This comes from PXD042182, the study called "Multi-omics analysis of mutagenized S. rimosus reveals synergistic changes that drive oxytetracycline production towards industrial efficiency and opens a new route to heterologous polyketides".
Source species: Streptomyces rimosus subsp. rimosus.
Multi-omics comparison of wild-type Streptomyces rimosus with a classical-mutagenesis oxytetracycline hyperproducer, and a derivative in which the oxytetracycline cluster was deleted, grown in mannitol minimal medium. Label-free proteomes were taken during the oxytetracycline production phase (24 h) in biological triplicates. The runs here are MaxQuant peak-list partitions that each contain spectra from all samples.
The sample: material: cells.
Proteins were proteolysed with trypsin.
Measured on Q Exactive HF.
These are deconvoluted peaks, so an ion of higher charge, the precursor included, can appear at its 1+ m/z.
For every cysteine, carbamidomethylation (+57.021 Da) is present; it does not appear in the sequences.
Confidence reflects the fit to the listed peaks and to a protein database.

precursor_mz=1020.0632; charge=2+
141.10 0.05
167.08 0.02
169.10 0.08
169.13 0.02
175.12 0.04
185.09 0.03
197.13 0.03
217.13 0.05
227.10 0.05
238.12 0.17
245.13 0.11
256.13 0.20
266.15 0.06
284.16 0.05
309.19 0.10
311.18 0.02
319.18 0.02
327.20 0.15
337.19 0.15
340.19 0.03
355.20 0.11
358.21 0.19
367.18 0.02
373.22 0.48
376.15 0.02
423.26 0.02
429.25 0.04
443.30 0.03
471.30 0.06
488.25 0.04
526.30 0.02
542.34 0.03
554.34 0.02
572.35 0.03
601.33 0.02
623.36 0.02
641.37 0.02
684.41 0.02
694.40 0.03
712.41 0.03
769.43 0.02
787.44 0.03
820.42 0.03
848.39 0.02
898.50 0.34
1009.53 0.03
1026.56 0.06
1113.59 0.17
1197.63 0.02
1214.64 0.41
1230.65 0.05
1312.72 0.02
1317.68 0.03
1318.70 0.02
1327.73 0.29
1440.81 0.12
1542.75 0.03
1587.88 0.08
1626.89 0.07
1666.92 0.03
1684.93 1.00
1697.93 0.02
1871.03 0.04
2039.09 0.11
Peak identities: {"y1 +R": 175.12, "y3 +PT": 373.22, "y4 +D": 488.25, "y5 +I": 601.33, "y8 +PSL": 898.50, "y9 +Q": 1026.56, "y10 +S": 1113.59, "y11 +T": 1214.64, "y12 +I": 1327.73, "y13 +L": 1440.81, "y14 +F": 1587.88, "y15 +P": 1684.93, "y17 +SV": 1871.03, "b2 +AP": 169.10, "b3 +S": 256.13, "b4 +V": 355.20, "b7 +PFL": 712.41, "b16": 1666.92, "y9-NH3": 1009.53, "b3-H2O": 238.12, "b4-H2O": 337.19, "b7-H2O": 694.40, "a2": 141.10, "a4": 327.20, "a7": 684.41, "int. PS-H2O": 167.08, "int. VP-CO": 169.13, "int. PS": 185.09, "int. VP": 197.13, "int. PF-CO": 217.13, "int. PF": 245.13, "int. PSV-H2O": 266.15, "int. PSV": 284.16, "int. PFL": 358.21, "int. PFLI": 471.30, "int. PFLIT": 572.35, "int. PSVPFL": 641.37}
Rank 1: APSVPFLITSQPSLIDPTR (0.99)
PTMs: none
Elemental formula: C93H151N23O28
Calculated mass: 2038.1099 Da
Intensity explained: 84%
Neutral mass: 2038.112 Da